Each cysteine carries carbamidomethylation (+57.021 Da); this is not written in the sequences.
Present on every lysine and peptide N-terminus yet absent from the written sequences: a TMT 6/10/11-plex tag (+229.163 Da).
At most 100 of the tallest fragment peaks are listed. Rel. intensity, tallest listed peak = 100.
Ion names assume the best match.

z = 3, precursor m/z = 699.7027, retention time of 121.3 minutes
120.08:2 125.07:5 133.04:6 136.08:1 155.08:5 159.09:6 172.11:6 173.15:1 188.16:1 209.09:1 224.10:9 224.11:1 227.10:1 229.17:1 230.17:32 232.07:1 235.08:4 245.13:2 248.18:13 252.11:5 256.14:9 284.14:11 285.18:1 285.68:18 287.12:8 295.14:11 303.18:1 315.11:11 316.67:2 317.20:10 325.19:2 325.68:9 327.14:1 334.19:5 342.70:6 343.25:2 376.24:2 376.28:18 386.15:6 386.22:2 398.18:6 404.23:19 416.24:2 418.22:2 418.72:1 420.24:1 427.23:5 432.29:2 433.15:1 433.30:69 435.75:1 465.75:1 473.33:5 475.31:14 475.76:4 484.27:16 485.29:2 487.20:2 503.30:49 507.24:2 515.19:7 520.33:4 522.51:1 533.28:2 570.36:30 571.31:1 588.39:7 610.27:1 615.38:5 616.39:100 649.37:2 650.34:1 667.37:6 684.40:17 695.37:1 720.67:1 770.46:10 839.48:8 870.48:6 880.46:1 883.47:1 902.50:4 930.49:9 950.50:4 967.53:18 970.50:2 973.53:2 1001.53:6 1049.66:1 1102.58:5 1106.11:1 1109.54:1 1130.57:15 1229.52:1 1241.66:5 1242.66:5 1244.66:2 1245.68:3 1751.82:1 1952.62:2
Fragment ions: y1 376.28; y2 433.30; y3 570.36; y3(2+) 285.68; y4 684.40; y4(2+) 342.70; y5 870.48; y5(2+) 435.75; y6 967.53; y6(2+) 484.27; b1 317.20; b2 404.23; b3 503.30; b4 616.39; b6 770.46; b7 930.49; b8 1001.53; b9 1130.57; y4-NH3 667.37; y4-NH3(2+) 334.19; y5-NH3(2+) 427.23; y6-NH3 950.50; y6-NH3(2+) 475.76; b2-H2O 386.22; b3-H2O 485.29; a2 376.24; a3 475.31; a4 588.39; a7 902.50; a8 973.53; a9 1102.58; int PG 155.08; int EP-H2O 209.09; int NH-CO 224.11; int EP 227.10; int CA 232.07; int NH 252.11; int PW-CO 256.14; int PW 284.14; int PGC 315.11; int PGCA 386.15; int PWN 398.18; int PGCAE 515.19; imm C(cam) 133.04; imm W 159.09; intact tag 230.17
Match: SSVLPGCAEPWNHGK
How sure: confident
Modifications: only the fixed ones
Calculated mass: 2096.0879 Da
Matched intensity: 79%
Bonds covered: 13 of 14
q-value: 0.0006
Protein match: Immunoglobulin heavy constant alpha 1 (IGHA1, P01876)
Species: Homo sapiens
Residues the ladder does not order: P5-G6

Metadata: Sampled organism(s): Homo sapiens. Experimental condition: material: lung tissue; clinical group: never-smoker lung adenocarcinoma without EGFR or ALK alteration; extract: tryptic peptides, high-pH reversed-phase fraction, global proteome; fraction: 3. Proteins were cut into peptides with trypsin. Spectra were recorded on Q Exactive using HCD fragmentation.